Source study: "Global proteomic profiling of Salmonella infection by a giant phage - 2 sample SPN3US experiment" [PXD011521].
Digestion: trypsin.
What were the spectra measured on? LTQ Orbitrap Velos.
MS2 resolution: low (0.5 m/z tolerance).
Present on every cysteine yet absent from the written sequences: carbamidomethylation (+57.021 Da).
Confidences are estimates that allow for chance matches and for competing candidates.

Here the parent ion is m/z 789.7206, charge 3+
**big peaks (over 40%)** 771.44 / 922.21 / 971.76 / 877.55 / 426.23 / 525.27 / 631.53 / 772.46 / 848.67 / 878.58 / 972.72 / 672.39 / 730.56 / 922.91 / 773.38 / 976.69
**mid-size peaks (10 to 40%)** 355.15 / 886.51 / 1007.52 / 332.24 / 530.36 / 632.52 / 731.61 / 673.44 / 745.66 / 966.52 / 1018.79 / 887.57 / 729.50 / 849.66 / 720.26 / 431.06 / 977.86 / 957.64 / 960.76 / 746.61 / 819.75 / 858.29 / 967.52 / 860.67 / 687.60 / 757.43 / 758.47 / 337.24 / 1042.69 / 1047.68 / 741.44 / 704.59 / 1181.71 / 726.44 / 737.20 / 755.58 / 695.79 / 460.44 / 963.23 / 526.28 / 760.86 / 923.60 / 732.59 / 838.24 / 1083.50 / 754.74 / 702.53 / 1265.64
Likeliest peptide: (-17.03)-QATAAVM(+15.99)VSMDDTAVFVTVVGQK (very strong)
Chemical formula: C102H167N25O35S2
Precursor error: -4.1 ppm
Backbone bonds with an ion: 14 of 22
Measured neutral mass: 2366.140 Da
Residues whose order the peaks leave open: Q1-T3, M10-T13, G21-K23
Peak labels:
332.24 → y3 +GQK
530.36 → y5 +VV
631.53 → y6 +T
730.56 → y7 +V
877.55 → y8 +F
976.69 → y9 +V
1047.68 → y10 +A
755.58 → y14++
848.67 → y16++ +VS
922.21 → y17++ +M(+15.99)
971.76 → y18++ +V
1042.69 → y20++ +AA
355.15 → b4
426.23 → b5 +A
525.27 → b6 +V
672.39 → b7 +M(+15.99)
771.44 → b8 +V
819.75 → b16++
1018.79 → b20++
337.24 → b4-H2O
526.28 → b6 13C
673.44 → b7 13C
731.61 → y7 13C
878.58 → y8 13C
977.86 → y9 13C